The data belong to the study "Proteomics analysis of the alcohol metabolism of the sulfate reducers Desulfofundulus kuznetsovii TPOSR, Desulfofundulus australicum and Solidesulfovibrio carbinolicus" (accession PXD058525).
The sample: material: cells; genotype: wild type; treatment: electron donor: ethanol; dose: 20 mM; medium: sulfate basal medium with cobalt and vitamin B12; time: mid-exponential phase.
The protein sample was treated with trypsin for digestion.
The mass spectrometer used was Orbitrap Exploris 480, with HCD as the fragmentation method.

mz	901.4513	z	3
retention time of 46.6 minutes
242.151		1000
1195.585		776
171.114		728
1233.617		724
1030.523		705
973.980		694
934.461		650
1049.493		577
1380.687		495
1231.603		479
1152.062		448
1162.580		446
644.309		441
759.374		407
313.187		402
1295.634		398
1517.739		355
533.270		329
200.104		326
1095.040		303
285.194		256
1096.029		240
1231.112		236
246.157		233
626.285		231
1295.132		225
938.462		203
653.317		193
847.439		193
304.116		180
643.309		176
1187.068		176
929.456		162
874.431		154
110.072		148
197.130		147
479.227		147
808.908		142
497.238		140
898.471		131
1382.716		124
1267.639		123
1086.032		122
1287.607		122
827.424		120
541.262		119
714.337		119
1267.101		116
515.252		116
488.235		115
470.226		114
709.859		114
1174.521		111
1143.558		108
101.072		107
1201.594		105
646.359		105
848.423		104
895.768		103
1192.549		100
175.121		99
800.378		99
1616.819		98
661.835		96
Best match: LGAASNELAQMVHFALDSSNLSAEAR
Posterior probability: 0.99
Error: +7.1 ppm
Share of listed intensity explained: 82%
Cleavages seen: 22 of 25
Interpreted peaks:
242.151		1000 [b3]
1195.585		776 [y22^2]
171.114		728 [b2]
1233.617		724 [y12]
1030.523		705 [y19^2]
973.980		694 [y18^2]
934.461		650 [y9]
1049.493		577 [y10]
1380.687		495 [y13]
1231.603		479 [y23^2 M+1]
1152.062		448 [y21^2]
1162.580		446 [y11]
644.309		441 [?]
759.374		407 [y14^2]
313.187		402 [b4]
1295.634		398 [y25^2 M+1]
1517.739		355 [y14]
533.270		329 [y5]
200.104		326 [AQ internal]
1095.040		303 [y20^2]
285.194		256 [a4]
1096.029		240 [?]
1231.112		236 [y23^2]
246.157		233 [y2]
626.285		231 [b7-17]
1295.132		225 [y25^2]
938.462		203 [y17^2]
653.317		193 [b13-17^2]
847.439		193 [y8]
304.116		180 [?]
643.309		176 [b7]
1187.068		176 [y22-17^2]
929.456		162 [y17-18^2]
874.431		154 [y16^2]
110.072		148 [immonium H]
197.130		147 [?]
479.227		147 [?]
808.908		142 [y15^2]
497.238		140 [b6-17]
898.471		131 [?]
1382.716		124 [?]
1267.639		123 [?]
1086.032		122 [y20-18^2]
1287.607		122 [?]
827.424		120 [b9]
541.262		119 [?]
714.337		119 [?]
1267.101		116 [?]
515.252		116 [?]
488.235		115 [?]
470.226		114 [?]
709.859		114 [?]
1174.521		111 [?]
1143.558		108 [y21-17^2]
101.072		107 [immonium Q]
1201.594		105 [?]
646.359		105 [y6]
848.423		104 [?]
895.768		103 [precursor-17^3]
1192.549		100 [?]
175.121		99 [y1]
800.378		99 [?]
1616.819		98 [y15]
661.835		96 [b13^2]